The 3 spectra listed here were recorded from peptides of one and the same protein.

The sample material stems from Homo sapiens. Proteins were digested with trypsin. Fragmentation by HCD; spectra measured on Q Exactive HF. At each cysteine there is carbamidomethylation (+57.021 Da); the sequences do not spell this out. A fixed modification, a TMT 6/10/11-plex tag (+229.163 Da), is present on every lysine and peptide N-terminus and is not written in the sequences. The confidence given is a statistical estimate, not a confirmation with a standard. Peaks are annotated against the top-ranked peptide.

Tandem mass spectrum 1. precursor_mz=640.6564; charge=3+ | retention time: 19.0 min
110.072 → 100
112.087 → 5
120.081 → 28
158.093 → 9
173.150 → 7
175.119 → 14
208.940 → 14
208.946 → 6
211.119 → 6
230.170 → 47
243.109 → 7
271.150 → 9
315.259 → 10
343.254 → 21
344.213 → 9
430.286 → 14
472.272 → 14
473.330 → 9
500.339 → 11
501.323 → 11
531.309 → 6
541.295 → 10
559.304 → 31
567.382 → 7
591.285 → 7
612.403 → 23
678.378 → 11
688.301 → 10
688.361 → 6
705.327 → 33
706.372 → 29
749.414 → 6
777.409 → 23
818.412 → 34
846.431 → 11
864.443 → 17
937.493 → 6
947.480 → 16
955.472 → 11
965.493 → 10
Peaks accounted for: 175.119 y1+, 591.285 y5+, 705.327 y6+, 818.412 y7+, 955.472 y8+, 344.213 b1+, 472.272 b2+, 559.304 b3+, 706.372 b4+, 777.409 b5+, 864.443 b6+, 965.493 b7+, 158.093 y1-NH3+, 688.301 y6-NH3+, 541.295 b3-H2O+, 688.361 b4-H2O+, 846.431 b6-H2O+, 947.480 b7-H2O+, 531.309 a3+, 678.378 a4+, 749.414 a5+, 937.493 a7+, 243.109 internal NQ, 110.072 immonium H, 112.087 immonium R-NH3, 120.081 immonium F, 230.170 intact tag
Putative peptide: NQSFASTHLNQNSSR
Probability: 0.99
Other candidates: nothing close

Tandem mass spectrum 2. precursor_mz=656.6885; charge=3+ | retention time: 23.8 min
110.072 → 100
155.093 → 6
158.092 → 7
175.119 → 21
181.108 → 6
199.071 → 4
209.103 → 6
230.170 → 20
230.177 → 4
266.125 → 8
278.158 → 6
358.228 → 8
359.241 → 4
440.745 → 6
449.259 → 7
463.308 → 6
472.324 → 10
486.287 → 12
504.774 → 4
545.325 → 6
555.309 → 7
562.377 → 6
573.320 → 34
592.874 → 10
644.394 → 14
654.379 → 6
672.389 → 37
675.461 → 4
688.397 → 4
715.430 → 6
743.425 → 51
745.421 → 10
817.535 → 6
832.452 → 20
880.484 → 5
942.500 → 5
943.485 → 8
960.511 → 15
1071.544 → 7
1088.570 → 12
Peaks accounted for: 175.119 y1+, 359.241 y3+, 472.324 y4+, 688.397 y6+, 745.421 y7+, 832.452 y8+, 960.511 y9+, 1088.570 y10+, 358.228 b1+, 486.287 b2+, 573.320 b3+, 672.389 b4+, 743.425 b5+, 880.484 b6+, 440.745 b6++, 504.774 b7++, 158.092 y1-NH3+, 942.500 y9-H2O+, 943.485 y9-NH3+, 1071.544 y10-NH3+, 555.309 b3-H2O+, 654.379 b4-H2O+, 545.325 a3+, 644.394 a4+, 715.430 a5+, 181.108 internal AH-CO, 209.103 internal AH, 266.125 internal HQ, 110.072 immonium H, 230.170 intact tag
Putative peptide: QQSVAHQQSGSELALR
Probability: 0.99
Other candidates: nothing close

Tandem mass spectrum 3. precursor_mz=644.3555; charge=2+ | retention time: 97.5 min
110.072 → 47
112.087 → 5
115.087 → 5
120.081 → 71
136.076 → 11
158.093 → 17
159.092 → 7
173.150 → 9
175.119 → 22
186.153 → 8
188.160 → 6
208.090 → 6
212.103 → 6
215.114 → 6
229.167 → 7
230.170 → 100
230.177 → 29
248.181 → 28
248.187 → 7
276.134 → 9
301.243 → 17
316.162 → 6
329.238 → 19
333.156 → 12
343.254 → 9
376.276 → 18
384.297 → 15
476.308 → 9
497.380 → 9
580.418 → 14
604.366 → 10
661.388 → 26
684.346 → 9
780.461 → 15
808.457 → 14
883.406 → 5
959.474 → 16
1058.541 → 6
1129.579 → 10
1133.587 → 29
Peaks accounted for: 175.119 y1+, 684.346 y6+, 959.474 y8+, 329.238 b1+, 476.308 b2+, 604.366 b3+, 661.388 b4+, 808.457 b5+, 158.093 y1-NH3+, 215.114 y2-NH3+, 316.162 y3-NH3+, 301.243 a1+, 780.461 a5+, 333.156 internal FQG, 112.087 immonium R-NH3, 120.081 immonium F, 230.170 intact tag
Putative peptide: VFQGFFTGR
Probability: 0.99
Other candidates: nothing close

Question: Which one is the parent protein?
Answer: Kinesin-like protein KIF20A (KIF20A, O95235).

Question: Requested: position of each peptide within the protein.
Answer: NQSFASTHLNQNSSR (365-379), VFQGFFTGR (467-475), QQSVAHQQSGSELALR (660-675).

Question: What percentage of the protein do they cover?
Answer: Covered: 40 of 890 residues = 4%.